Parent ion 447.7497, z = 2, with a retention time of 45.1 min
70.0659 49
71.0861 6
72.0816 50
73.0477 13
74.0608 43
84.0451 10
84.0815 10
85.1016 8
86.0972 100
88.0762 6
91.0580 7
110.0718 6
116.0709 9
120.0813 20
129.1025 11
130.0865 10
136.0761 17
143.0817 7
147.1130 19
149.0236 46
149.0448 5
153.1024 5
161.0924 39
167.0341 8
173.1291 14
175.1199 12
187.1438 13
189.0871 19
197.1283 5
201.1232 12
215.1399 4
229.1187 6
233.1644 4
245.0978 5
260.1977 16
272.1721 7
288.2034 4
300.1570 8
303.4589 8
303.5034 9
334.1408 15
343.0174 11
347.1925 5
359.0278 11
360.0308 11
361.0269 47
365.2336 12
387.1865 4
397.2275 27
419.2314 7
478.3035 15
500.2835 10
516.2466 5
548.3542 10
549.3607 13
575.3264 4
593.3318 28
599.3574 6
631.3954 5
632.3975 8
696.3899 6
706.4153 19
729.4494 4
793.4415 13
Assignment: TSIDAFIK, almost certain
Mods: none; Formula: C41H67N9O13; Protein: Probable DNA replication complex GINS protein PSF2 (Psf2, Q9VQY9); Location: 130-137; Measured neutral mass: 893.485 Da; Order taken from the database: A5-F6
Assignments: a1 (74.0608), immonium K-NH3 (84.0815), immonium L/I (86.0972), immonium F (120.0813), y1-H2O (129.1025), y1-NH3 (130.0865), y1 (147.1130), a2 (161.0924), b2 (189.0871), y2 (260.1977), int IDA (300.1570), int DAF (334.1408), int SIDA (387.1865), y7(2+) (397.2275), y4 (478.3035), y5 (593.3318), y6 (706.4153), y7 (793.4415)

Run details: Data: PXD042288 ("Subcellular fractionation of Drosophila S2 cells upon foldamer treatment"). Taxonomy: Drosophila melanogaster. Proteolysis was carried out with trypsin. Instrument and fragmentation method: Q Exactive HF, HCD.